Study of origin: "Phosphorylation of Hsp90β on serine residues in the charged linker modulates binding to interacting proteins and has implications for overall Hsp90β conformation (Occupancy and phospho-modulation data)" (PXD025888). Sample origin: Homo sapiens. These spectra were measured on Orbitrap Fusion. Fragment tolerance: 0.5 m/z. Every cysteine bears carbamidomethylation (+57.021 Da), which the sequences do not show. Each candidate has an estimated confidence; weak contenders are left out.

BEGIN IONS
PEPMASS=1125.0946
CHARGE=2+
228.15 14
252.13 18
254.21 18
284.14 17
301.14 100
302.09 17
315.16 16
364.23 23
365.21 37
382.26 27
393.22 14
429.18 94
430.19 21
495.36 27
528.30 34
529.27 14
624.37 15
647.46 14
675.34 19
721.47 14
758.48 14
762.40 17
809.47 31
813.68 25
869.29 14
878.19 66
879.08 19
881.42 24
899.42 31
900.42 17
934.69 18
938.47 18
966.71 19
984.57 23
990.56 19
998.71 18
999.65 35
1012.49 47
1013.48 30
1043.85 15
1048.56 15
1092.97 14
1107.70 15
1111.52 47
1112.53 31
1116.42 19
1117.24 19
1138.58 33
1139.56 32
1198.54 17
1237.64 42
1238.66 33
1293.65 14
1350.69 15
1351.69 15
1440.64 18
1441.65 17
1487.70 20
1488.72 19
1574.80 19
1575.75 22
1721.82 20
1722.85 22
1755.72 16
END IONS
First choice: YHQVFSHIVSLEGQEIQVK[+8.0142] - very strong
Modified residues: a heavy SILAC label on K19
Formula: C96[13C]6H157N25[15N]2O30
Share of listed intensity explained: 77%
Organism: Homo sapiens
Residues the ladder does not order: G13-Q14, V18-K19
Assignments: y2 (254.21), y3 (382.26), y4 (495.36), y5 (624.37), y7 (809.47), y8 (938.47), y10 (1138.58), y11 (1237.64), y12 (1350.69), y13 (1487.70), y14 (1574.80), y15 (1721.82), y18++ (1043.85), b2 (301.14), b3 (429.18), b4 (528.30), b5 (675.34), b6 (762.40), b7 (899.42), b8 (1012.49), b9 (1111.52), b10 (1198.54), b12 (1440.64), b15++ (878.19), b16++ (934.69), b17++ (998.71), y3-H2O (364.23), y3-NH3 (365.21), b2-NH3 (284.14), b7-H2O (881.42), b11-H2O (1293.65), a8 (984.57), p-H2O++ (1116.42), b3 iso1 (430.19), b4 iso1 (529.27), b7 iso1 (900.42), b8 iso1 (1013.48), b9 iso1 (1112.53), y11 iso1 (1238.66), y12 iso1 (1351.69), b12 iso1 (1441.65), y13 iso1 (1488.72), y14 iso1 (1575.75), y15 iso1 (1722.85)